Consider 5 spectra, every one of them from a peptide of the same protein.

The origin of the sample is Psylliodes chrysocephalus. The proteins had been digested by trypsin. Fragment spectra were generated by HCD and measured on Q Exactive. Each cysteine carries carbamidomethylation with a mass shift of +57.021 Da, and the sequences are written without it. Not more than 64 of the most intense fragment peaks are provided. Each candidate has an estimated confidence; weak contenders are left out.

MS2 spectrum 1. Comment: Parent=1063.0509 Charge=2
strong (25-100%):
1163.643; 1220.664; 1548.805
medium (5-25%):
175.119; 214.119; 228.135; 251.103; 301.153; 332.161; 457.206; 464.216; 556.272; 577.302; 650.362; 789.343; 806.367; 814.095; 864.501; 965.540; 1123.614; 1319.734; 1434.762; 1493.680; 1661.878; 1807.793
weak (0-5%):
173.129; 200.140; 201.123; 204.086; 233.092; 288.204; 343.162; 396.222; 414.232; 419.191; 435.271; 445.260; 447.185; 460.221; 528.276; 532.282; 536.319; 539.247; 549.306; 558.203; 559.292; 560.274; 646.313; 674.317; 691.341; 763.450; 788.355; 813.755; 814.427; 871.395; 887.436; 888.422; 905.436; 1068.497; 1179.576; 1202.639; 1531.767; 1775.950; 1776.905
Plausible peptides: {"YSVNLNDVGPTTTLNTFLR": "99%"}
Annotation: y1 175.119; internal-NL-CO 200.140; internal-VN 214.119; internal-NL 228.135; b2-H2O 233.092; b2 251.103; y2 288.204; internal-SVN 301.153; b3-H2O 332.161; internal-LND 343.162; y3 435.271; b4-NH3 447.185; internal-NLND 457.206; b4 464.216; y4 536.319; a5 549.306; b5-H2O 559.292; b5-NH3 560.274; b5 577.302; y5 650.362; b6-NH3 674.317; b6 691.341; y6 763.450; b7-H2O 788.355; b7-NH3 789.343; b7 806.367; y7 864.501; b8 905.436; y8 965.540; y10 1163.643; y11 1220.664; y12 1319.734; y13 1434.762; y14-NH3 1531.767; y14 1548.805; y15 1661.878

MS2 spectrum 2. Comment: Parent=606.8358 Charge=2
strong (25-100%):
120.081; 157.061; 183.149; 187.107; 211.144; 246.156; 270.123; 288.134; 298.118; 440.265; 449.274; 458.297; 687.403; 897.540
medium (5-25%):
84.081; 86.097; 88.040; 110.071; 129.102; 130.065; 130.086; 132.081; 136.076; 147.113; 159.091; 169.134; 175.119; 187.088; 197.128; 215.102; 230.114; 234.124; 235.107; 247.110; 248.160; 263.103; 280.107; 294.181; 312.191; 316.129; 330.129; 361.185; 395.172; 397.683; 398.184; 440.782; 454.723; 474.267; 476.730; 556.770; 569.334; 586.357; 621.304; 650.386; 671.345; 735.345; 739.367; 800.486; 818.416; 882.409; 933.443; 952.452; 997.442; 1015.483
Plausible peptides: {"EWPLTQPITK": "99%"}
Annotation: immonium K-NH3 84.081; immonium L/I 86.097; y1-H2O 129.102; y1-NH3 130.086; y1 147.113; immonium W 159.091; internal-PL-CO 183.149; internal-PL 211.144; internal-TQ 230.114; y2 248.160; a2 288.134; internal-PLT-H2O 294.181; b2-H2O 298.118; internal-PLT 312.191; b2 316.129; b3-H2O 395.172; y8-H2O++ 440.265; y8++ 449.274; y4 458.297; y5-NH3 569.334; y5 586.357; internal-PLTQPI 650.386; y6 687.403; y7 800.486; y8 897.540

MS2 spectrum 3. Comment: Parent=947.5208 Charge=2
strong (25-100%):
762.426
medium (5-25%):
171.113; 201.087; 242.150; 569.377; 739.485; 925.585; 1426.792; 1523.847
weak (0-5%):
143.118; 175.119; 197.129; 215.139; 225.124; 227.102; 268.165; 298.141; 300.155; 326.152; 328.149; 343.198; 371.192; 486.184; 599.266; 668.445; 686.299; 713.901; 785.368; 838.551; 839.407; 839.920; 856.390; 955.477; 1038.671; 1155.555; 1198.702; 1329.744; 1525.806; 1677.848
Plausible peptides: {"AVAEPPMCLSVAVPLAIR": "99%"}
Annotation: a2 143.118; b2 171.113; y1 175.119; internal-VP 197.129; internal-AE 201.087; internal-EP 227.102; b3 242.150; internal-AVP 268.165; internal-AEP 298.141; internal-VAE 300.155; internal-PPM 326.152; a4 343.198; b4 371.192; internal-PPMC 486.184; y5 569.377; internal-PPMCL 599.266; y6 668.445; internal-PPMCLS 686.299; y13++ 713.901; y7 739.485; y14++ 762.426; y8 838.551; y9 925.585; y10 1038.671; b11 1155.555; y11 1198.702; y12 1329.744; y13 1426.792; y14 1523.847

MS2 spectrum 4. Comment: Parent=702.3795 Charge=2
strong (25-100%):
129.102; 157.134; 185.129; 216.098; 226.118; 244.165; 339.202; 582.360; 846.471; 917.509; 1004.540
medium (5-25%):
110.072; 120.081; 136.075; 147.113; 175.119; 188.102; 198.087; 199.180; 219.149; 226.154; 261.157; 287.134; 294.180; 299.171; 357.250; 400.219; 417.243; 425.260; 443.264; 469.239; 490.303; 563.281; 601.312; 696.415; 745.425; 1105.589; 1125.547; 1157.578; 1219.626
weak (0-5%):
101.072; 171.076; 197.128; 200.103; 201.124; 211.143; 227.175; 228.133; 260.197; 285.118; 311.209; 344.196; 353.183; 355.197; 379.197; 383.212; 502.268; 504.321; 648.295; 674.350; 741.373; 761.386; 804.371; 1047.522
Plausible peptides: {"LANTSATYPQIPK": "99%"}
Annotation: immonium Q 101.072; y1-H2O 129.102; immonium Y 136.075; y1 147.113; a2 157.134; b2 185.129; internal-NT-CO 188.102; internal-NT-H2O 198.087; internal-IP 211.143; internal-NT 216.098; internal-PQ 226.118; y2-H2O 226.154; y2 244.165; internal-ANT 287.134; b3 299.171; internal-PQI 339.202; y3 357.250; b4 400.219; b5-H2O 469.239; internal-YPQI 502.268; y5 582.360; y11-H2O++ 601.312; y6 745.425; y7 846.471; y8 917.509; y9 1004.540; y10 1105.589; y11 1219.626

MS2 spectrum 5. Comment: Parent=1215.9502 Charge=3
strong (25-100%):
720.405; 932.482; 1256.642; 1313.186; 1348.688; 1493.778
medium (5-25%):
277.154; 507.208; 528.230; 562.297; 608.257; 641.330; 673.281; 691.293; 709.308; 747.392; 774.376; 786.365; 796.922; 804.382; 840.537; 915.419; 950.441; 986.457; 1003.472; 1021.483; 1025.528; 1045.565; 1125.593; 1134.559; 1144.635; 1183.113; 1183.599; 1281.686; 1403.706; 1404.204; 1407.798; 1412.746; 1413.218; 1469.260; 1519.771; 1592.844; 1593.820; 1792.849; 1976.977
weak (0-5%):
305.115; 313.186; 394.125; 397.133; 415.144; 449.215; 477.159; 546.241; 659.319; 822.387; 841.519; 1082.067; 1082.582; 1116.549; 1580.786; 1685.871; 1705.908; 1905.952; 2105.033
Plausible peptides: {"LYDDTTLQAIFDSLNTELVPDHVLPDPSITFR": "99%"}
Annotation: b2 277.154; internal-LQA 313.186; internal-YDD 394.125; internal-VPDH 449.215; b4 507.208; internal-PDHVL 562.297; b5 608.257; b6-H2O 691.293; b6 709.308; y6 720.405; y13++ 747.392; y14++ 796.922; b7-H2O 804.382; b7 822.387; y8 932.482; b8 950.441; b9-H2O 1003.472; b9 1021.483; y18++ 1025.528; y9 1045.565; y19++ 1082.067; b10-H2O 1116.549; y20++ 1125.593; b10 1134.559; y10 1144.635; y21++ 1183.113; y22++ 1256.642; y11 1281.686; y23++ 1313.186; y24++ 1348.688; y25-H2O++ 1403.706; y25-NH3++ 1404.204; y25++ 1412.746; y26++ 1469.260; y13 1493.778; y27++ 1519.771; y14 1592.844; y15 1705.908

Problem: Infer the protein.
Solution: Indole-3-acetaldehyde oxidase (PSYICH_LOCUS2280, A0A9P0CKE7).

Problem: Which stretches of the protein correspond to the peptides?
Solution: YSVNLNDVGPTTTLNTFLR (16-34), LYDDTTLQAIFDSLNTELVPDHVLPDPSITFR (440-471), EWPLTQPITK (520-529), LANTSATYPQIPK (897-909), AVAEPPMCLSVAVPLAIR (1189-1206).

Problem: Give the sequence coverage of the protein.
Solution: Coverage by residue: 92 of 1249 (7%).